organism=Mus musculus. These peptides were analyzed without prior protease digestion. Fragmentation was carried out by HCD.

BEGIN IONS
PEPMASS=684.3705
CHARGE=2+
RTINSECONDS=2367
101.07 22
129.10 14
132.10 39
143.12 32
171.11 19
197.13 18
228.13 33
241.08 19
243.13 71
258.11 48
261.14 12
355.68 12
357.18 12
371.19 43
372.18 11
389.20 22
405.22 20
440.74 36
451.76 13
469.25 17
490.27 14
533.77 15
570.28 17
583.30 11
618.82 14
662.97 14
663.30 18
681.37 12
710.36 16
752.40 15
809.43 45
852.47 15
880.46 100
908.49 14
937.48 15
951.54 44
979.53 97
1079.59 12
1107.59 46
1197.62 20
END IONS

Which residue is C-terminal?
Leucine or isoleucine, i.e. L/I.

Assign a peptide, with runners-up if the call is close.
AVPRGEAAGAVQEL
Assignment confidence: near certain
Other possibilities: -

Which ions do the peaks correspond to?
- 880.46: b10
- 979.53: b11
- 243.13: y2-H2O
- 258.11: int QE
- 1107.59: b12
- 809.43: b9
- 951.54: a11
- 371.19: y3-H2O
- 132.10: y1
- 440.74: b10++
- 228.13: int VQ
- 143.12: a2
- 101.07: immonium Q
- 389.20: y3
- 1197.62: y12
- 405.22: b9++
- 171.11: b2
- 197.13: int VP
- 752.40: b8
- 852.47: a10
- 618.82: b13++
- 490.27: b11++
- 261.14: y2
- 1079.59: a12
- 357.18: int VQE
- 681.37: b7
- 372.18: y3-NH3

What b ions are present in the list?
b2, b7, b8, b9, b10, b11, b12 and b13.

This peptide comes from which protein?
ProSAAS (Pcsk1n, Q9QXV0), residues 62 to 75.